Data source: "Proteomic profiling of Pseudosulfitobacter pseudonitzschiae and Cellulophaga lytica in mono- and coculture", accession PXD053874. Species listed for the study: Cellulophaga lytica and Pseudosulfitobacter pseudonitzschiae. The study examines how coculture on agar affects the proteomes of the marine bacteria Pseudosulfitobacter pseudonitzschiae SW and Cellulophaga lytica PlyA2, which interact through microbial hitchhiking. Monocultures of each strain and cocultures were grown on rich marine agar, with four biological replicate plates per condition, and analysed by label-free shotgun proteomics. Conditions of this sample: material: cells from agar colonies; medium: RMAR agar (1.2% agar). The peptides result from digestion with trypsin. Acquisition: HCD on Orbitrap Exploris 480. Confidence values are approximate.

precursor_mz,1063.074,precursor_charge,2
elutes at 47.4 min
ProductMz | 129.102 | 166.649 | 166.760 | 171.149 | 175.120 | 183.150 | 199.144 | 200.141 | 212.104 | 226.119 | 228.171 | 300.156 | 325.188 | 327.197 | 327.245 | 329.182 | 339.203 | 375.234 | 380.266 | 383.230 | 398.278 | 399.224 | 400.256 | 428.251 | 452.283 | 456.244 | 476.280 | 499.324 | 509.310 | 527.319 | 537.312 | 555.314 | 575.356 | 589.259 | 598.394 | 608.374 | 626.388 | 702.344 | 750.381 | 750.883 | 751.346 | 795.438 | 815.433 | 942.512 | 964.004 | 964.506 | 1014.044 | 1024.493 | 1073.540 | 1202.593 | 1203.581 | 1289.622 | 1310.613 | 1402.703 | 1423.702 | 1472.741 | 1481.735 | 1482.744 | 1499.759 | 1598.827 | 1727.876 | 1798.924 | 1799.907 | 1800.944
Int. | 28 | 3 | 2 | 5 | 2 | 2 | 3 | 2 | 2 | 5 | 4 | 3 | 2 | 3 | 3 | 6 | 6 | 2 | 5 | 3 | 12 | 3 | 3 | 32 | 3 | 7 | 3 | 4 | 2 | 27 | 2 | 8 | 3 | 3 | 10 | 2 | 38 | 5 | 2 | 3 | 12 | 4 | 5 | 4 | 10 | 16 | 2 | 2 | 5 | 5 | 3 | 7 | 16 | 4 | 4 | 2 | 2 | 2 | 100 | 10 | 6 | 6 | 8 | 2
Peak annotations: y1 175.120, y3 375.234, y4 476.280, y5 575.356, y7 795.438, y8 942.512, y9 1073.540, y10 1202.593, y11 1289.622, y12 1402.703, y13 1499.759, y13++ 750.381, y14 1598.827, y15 1727.876, y16 1798.924, y17++ 964.004, b2 199.144, b3 327.245, b4 398.278, b5 527.319, b6 626.388, y13-H2O 1481.735, y13-NH3 1482.744, b4-H2O 380.266, b5-H2O 509.310, b6-H2O 608.374, a2 171.149, a5 499.324, a6 598.394, int. KA 200.141, int. VK 228.171, int. AEV 300.156, int. KAE 329.182, int. VKAE 428.251, y13++ 13C 750.883, y17++ 13C 964.506
Best hit: VVKAEVPLSEMFGYVTSLR (99%)
Modified residues: none
Calculated mass: 2124.1289 Da
Bonds covered: 15 of 18
Source protein: Elongation factor G (fusA, F0REZ0)
Taxon: Cellulophaga lytica
Measured neutral mass: 2124.133 Da
Stretches of unproven order: G13-Y14, S17-L18